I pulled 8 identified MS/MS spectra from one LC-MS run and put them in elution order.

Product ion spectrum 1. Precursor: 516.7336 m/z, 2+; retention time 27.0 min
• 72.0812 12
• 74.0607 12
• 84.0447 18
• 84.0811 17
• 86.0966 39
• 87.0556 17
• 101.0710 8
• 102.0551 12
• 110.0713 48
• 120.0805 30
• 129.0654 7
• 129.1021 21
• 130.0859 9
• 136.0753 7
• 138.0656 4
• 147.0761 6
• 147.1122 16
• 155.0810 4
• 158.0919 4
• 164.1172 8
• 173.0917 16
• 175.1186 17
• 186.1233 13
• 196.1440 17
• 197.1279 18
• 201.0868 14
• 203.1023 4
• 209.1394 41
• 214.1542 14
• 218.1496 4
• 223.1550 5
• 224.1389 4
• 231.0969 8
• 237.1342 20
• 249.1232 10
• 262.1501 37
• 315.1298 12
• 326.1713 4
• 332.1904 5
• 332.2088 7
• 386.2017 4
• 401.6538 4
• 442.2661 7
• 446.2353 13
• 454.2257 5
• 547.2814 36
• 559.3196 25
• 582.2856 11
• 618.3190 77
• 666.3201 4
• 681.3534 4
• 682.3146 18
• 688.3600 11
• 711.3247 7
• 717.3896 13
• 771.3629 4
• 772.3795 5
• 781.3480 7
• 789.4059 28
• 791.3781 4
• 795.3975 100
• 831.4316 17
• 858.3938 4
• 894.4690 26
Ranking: {"SSFEYSGQK": "90%"}
Assigned peaks: 84.0447 -> immonium E-H2O | 84.0811 -> immonium K-NH3 | 101.0710 -> immonium Q | 102.0551 -> immonium E | 120.0805 -> immonium F | 129.1021 -> y1-H2O+ | 130.0859 -> y1-NH3+ | 136.0753 -> immonium Y | 147.0761 -> a2+ | 147.1122 -> y1+ | 332.1904 -> y3+ | 582.2856 -> y5+ | 711.3247 -> y6+ | 858.3938 -> y7+
Likely also present: QLTELNNAK (2+), giving 218.1496 -> y2+ | 446.2353 -> y4+ | 559.3196 -> y5+ | 688.3600 -> y6+ | 789.4059 -> y7+

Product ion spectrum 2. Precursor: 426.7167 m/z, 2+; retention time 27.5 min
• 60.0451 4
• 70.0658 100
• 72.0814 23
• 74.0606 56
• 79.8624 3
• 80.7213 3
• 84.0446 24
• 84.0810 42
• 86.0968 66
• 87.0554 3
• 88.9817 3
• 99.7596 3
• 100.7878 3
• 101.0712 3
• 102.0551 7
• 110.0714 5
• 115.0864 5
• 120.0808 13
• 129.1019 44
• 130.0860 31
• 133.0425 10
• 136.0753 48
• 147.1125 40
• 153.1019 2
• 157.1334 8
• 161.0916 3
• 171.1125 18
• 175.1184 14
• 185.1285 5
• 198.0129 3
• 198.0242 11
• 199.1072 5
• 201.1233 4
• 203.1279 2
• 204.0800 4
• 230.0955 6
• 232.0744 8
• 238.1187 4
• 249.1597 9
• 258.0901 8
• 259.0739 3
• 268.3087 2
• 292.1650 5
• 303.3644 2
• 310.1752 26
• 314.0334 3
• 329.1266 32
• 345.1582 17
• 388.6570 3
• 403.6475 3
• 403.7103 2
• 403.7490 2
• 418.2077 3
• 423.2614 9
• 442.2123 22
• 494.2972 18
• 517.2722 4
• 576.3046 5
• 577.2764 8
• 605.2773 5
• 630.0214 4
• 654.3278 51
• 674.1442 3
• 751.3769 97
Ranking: {"TPC[Carbamidomethyl]ALYK": "99%"}
Assigned peaks: 70.0658 -> immonium P | 74.0606 -> a1+ | 84.0810 -> immonium K-NH3 | 86.0968 -> immonium L/I | 129.1019 -> y1-H2O+ | 130.0860 -> y1-NH3+ | 133.0425 -> immonium C(cam) | 136.0753 -> immonium Y | 147.1125 -> y1+ | 157.1334 -> internal-AL-CO | 171.1125 -> a2+ | 185.1285 -> internal-AL | 199.1072 -> b2+ | 204.0800 -> internal-C[Carbamidomethyl]A-CO | 230.0955 -> internal-PC[Carbamidomethyl]-CO | 232.0744 -> internal-C[Carbamidomethyl]A | 258.0901 -> internal-PC[Carbamidomethyl] | 292.1650 -> y2-H2O+ | 310.1752 -> y2+ | 329.1266 -> internal-PC[Carbamidomethyl]A | 345.1582 -> internal-C[Carbamidomethyl]AL | 418.2077 -> parent-NH3++ | 423.2614 -> y3+ | 442.2123 -> internal-PC[Carbamidomethyl]AL | 494.2972 -> y4+ | 605.2773 -> internal-PC[Carbamidomethyl]ALY | 654.3278 -> y5+ | 751.3769 -> y6+

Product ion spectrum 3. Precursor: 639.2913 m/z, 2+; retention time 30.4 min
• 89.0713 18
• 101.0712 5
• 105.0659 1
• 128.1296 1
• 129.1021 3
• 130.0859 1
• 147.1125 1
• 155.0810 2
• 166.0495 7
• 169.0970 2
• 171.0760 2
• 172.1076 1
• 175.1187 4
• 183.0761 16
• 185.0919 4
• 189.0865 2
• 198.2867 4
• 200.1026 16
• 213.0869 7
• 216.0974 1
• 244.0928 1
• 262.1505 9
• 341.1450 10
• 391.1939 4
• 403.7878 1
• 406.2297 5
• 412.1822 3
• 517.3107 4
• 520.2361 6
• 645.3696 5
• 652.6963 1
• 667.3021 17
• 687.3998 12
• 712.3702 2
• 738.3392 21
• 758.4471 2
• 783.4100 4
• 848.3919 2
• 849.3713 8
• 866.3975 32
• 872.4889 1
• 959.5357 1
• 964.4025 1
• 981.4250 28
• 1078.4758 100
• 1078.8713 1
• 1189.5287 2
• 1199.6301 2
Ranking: {"AQPDQAFEESR": "99%"}
Assigned peaks: 101.0712 -> immonium Q | 172.1076 -> a2+ | 175.1187 -> y1+ | 183.0761 -> b2-NH3+ | 185.0919 -> internal-PD-CO | 200.1026 -> b2+ | 213.0869 -> internal-PD | 216.0974 -> internal-DQ-CO | 244.0928 -> internal-DQ | 262.1505 -> y2+ | 341.1450 -> internal-QPD | 391.1939 -> y3+ | 412.1822 -> b4+ | 520.2361 -> y4+ | 667.3021 -> y5+ | 738.3392 -> y6+ | 848.3919 -> y7-H2O+ | 849.3713 -> y7-NH3+ | 866.3975 -> y7+ | 964.4025 -> y8-NH3+ | 981.4250 -> y8+ | 1078.4758 -> y9+

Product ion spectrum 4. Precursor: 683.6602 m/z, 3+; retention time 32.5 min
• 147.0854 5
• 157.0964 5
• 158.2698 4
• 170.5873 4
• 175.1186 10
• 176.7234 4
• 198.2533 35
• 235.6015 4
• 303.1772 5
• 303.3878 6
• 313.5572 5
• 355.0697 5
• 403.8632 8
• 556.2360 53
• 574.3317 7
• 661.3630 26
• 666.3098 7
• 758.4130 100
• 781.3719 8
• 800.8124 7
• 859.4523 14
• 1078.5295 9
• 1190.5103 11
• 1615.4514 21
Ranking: {"VGSM[Oxidation]DNERDGITPSGTLQR": "90%"}
Assigned peaks: 157.0964 -> b2+ | 175.1186 -> y1+ | 303.1772 -> y2+ | 556.2360 -> b6-CH4SO+ | 574.3317 -> y5+ | 661.3630 -> y6+ | 758.4130 -> y7+ | 859.4523 -> y8+ | 1190.5103 -> b11+

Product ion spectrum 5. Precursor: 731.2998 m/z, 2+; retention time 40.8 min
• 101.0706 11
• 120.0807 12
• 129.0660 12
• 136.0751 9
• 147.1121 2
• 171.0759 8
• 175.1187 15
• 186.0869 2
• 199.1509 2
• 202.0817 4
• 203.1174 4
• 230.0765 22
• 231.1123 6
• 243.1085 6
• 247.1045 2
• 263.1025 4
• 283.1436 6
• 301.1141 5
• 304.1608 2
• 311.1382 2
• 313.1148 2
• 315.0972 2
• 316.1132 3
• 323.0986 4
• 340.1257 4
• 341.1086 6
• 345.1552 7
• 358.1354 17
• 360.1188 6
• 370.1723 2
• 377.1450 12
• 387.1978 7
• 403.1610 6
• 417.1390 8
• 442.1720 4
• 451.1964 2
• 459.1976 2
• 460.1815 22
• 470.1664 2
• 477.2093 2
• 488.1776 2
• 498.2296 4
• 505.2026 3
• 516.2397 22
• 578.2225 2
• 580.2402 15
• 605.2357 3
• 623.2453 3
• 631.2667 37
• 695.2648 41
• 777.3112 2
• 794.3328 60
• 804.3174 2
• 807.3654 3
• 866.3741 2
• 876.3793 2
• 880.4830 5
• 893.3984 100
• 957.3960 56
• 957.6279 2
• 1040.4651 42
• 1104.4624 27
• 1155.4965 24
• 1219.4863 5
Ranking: {"GANDFYVDEM[Oxidation]ER": "99%"}
Assigned peaks: 101.0706 -> a2+ | 120.0807 -> immonium F | 129.0660 -> b2+ | 136.0751 -> immonium Y | 175.1187 -> y1+ | 186.0869 -> internal-AN | 202.0817 -> internal-ND-CO | 230.0765 -> internal-ND | 243.1085 -> b3+ | 263.1025 -> internal-DF | 283.1436 -> internal-FY-CO | 301.1141 -> internal-AND | 304.1608 -> y2+ | 311.1382 -> internal-FY | 340.1257 -> b4-H2O+ | 341.1086 -> b4-NH3+ | 358.1354 -> b4+ | 377.1450 -> internal-NDF | 387.1978 -> y3-CH4SO+ | 451.1964 -> y3+ | 477.2093 -> a5+ | 488.1776 -> b5-NH3+ | 505.2026 -> b5+ | 516.2397 -> y4-CH4SO+ | 580.2402 -> y4+ | 631.2667 -> y5-CH4SO+ | 695.2648 -> y5+ | 777.3112 -> y6-NH3+ | 794.3328 -> y6+ | 893.3984 -> y7-CH4SO+ | 957.3960 -> y7+ | 1040.4651 -> y8-CH4SO+ | 1104.4624 -> y8+ | 1155.4965 -> y9-CH4SO+ | 1219.4863 -> y9+

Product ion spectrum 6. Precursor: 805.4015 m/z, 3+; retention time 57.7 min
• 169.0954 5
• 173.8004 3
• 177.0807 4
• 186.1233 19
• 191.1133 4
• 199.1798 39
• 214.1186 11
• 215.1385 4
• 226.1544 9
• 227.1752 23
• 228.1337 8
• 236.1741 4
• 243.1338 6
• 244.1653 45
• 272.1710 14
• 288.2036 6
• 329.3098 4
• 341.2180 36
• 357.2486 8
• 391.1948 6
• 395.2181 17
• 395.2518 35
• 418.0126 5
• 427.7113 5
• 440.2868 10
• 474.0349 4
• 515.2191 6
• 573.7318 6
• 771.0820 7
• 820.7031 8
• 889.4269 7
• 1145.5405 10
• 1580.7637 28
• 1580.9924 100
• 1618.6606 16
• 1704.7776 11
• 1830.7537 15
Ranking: {"LINVLEEETEVGSERDEDLPK": "90%"}
Assigned peaks: 199.1798 -> a2+ | 226.1544 -> y2-H2O+ | 227.1752 -> b2+ | 244.1653 -> y2+ | 341.2180 -> b3+ | 357.2486 -> y3+ | 440.2868 -> b4+ | 1145.5405 -> y10+

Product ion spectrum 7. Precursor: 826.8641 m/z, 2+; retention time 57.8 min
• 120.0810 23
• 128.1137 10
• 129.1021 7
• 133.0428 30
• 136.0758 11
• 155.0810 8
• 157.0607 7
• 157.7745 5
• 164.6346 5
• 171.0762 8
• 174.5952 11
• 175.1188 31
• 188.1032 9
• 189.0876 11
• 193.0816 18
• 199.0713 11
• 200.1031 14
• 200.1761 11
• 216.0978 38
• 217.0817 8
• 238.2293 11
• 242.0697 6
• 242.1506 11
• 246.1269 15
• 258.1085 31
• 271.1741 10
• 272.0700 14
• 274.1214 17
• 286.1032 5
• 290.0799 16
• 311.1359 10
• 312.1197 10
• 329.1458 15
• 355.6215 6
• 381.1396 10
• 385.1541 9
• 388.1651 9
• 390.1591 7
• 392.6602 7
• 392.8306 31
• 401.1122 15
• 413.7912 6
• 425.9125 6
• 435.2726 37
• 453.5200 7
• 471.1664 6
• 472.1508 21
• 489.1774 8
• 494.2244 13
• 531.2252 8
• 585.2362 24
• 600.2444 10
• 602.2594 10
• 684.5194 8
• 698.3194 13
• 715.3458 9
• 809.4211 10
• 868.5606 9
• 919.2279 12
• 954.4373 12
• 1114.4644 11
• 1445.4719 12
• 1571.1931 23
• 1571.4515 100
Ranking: {"QAEC[Carbamidomethyl]LLQEC[Carbamidomethyl]LNTSS": "90%"}
Assigned peaks: 133.0428 -> immonium C(cam) | 193.0816 -> y2+ | 200.1031 -> b2+ | 311.1359 -> b3-H2O+ | 312.1197 -> b3-NH3+ | 329.1458 -> b3+ | 388.1651 -> internal-C[Carbamidomethyl]LN | 390.1591 -> y4-H2O+ | 471.1664 -> b4-H2O+ | 472.1508 -> b4-NH3+ | 489.1774 -> b4+ | 531.2252 -> internal-LQEC[Carbamidomethyl] | 585.2362 -> b5-NH3+ | 602.2594 -> b5+ | 698.3194 -> b6-NH3+ | 715.3458 -> b6+ | 954.4373 -> b8-H2O+ | 1114.4644 -> b9-H2O+

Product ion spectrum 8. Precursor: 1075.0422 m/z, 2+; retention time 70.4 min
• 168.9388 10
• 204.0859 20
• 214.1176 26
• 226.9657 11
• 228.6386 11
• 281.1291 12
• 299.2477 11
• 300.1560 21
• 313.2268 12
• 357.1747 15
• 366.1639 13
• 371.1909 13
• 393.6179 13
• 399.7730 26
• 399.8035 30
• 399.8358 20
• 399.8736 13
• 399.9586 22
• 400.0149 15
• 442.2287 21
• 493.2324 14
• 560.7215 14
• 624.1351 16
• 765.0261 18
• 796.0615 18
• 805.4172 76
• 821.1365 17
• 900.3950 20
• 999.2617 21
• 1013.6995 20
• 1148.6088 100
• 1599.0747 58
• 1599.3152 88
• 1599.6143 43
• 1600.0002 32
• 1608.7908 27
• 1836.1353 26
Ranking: {"AAALDVTETEPFVWSNSALK": "90%"}
Assigned peaks: 214.1176 -> b3+ | 300.1560 -> internal-ALD | 371.1909 -> internal-AALD | 442.2287 -> b5+ | 805.4172 -> y7+ | 1148.6088 -> y10+ | 1608.7908 -> y14+

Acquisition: Sample origin: Schistosoma mansoni. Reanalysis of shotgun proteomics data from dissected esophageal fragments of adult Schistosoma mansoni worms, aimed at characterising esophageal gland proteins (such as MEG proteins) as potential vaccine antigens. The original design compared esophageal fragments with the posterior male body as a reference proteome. Digest: trypsin. Instrument | Q Exactive HF.